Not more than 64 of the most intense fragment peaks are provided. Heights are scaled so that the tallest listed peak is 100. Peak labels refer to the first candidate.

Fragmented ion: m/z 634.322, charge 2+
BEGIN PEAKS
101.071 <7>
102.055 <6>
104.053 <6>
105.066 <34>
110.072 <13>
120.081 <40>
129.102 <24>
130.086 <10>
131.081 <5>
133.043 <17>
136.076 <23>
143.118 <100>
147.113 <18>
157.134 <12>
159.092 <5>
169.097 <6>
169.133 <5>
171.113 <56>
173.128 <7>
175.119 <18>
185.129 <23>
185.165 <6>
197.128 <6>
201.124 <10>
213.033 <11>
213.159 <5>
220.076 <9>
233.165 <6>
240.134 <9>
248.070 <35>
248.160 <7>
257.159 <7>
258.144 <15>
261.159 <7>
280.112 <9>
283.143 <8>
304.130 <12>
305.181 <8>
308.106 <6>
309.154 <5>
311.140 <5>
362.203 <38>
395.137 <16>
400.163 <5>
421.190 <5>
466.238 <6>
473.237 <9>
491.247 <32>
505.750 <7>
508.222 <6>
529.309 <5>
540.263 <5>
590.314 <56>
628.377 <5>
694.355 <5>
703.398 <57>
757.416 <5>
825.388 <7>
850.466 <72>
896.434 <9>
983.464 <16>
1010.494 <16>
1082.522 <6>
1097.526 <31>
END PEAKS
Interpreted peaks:
mz,ion
143.12,a2
850.47,y8
703.40,y7
590.31,y6
171.11,b2
120.08,Imm-F
362.20,y4
248.07,internal SC(cam)
491.25,y5
1097.53,y10
129.10,y1-H2O
147.11,y1
133.04,Imm-C(cam)
1010.49,y9
395.14,internal SC(cam)F
258.14,b3
130.09,y1-NH3
201.12,internal LS
473.24,y5-H2O
280.11,internal C(cam)F-CO
220.08,internal SC(cam)-CO
240.13,b3-H2O
305.18,y3
173.13,internal LS-CO
248.16,y2
505.75,y9²⁺
261.16,internal FI
185.17,internal IV-CO
233.17,internal FI-CO
308.11,internal C(cam)F
508.22,internal LSC(cam)F
102.06,Imm-E
421.19,internal C(cam)FI
213.16,internal IV
400.16,b4-H2O
540.26,y10-H2O²⁺
Top candidate: GLSC(cam)FIVEGGTK
Certainty: very strong
PTMs: carbamidomethylation on C4
Molecular formula: C55H90N14O18S
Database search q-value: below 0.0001
Protein's organism: Myxococcus xanthus
Residues whose order the peaks leave open: G1-L2

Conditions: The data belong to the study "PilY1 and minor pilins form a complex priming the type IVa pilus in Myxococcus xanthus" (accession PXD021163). Organism: Myxococcus xanthus DK 1622. Conditions of this sample: strain: DK1622 derivative. Proteins were proteolysed with trypsin. Source instrument: Q Exactive.